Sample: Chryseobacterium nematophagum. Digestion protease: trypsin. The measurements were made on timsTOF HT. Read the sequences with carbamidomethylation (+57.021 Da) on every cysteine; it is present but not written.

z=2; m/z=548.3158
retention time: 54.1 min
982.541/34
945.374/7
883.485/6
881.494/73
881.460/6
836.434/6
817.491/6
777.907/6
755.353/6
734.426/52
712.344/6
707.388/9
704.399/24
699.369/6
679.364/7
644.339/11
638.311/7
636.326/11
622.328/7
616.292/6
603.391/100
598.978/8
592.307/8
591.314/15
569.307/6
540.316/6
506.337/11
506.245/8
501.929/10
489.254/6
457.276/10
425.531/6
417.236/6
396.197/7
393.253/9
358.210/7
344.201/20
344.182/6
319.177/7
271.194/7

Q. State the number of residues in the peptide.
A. Peptide length = 9 residues.

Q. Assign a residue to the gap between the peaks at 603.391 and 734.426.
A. Gap: 131.035 | Match: methionine (M) | Residue mass: 131.040

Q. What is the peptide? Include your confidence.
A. LTFMPIFVK (0.99)

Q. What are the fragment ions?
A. b3-18 = 344.201 | y3 = 393.253 | internal FMPI = 489.254 | y4 = 506.337 | y5 = 603.391 | y6 = 734.426 | y7 = 881.494 | y8 = 982.541